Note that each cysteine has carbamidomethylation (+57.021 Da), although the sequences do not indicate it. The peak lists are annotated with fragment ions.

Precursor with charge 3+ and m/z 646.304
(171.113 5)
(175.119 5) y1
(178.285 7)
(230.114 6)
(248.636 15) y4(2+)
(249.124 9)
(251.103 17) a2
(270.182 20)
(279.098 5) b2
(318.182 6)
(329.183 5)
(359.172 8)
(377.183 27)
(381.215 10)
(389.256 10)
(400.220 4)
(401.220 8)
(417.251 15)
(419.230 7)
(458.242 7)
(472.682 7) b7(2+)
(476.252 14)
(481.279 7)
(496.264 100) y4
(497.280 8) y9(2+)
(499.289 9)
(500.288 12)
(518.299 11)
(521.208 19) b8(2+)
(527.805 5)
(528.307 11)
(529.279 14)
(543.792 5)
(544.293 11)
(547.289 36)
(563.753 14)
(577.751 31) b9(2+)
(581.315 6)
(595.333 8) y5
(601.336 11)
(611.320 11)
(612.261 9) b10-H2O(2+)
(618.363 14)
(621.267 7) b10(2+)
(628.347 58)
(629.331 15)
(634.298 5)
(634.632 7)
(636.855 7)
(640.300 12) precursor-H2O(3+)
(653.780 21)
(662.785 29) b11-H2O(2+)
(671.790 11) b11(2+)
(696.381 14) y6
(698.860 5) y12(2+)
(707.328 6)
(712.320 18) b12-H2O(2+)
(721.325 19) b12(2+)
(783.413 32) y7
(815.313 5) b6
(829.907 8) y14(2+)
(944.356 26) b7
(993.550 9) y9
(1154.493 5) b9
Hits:
1. DYFDHHEPLSTVPSHR [near certain]
Modifications: none
Calculated mass: 1935.8864 Da
Matched intensity: 48%
Cleavages seen: 10 of 15
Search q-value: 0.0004
Neutral mass: 1935.890 Da
Residues whose order the peaks leave open: D1-Y2, F3-D4, P13-H15

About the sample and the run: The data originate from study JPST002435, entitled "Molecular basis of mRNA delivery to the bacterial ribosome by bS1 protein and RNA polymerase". In terms of species, the sample is from Escherichia coli. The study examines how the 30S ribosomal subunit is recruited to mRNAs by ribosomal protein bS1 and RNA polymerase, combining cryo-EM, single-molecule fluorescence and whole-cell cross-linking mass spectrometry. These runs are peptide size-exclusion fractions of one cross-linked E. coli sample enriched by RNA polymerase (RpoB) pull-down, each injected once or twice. The sample: fraction: peptide SEC fraction 11. Digested with trypsin. Acquired on Orbitrap Fusion Lumos with HCD.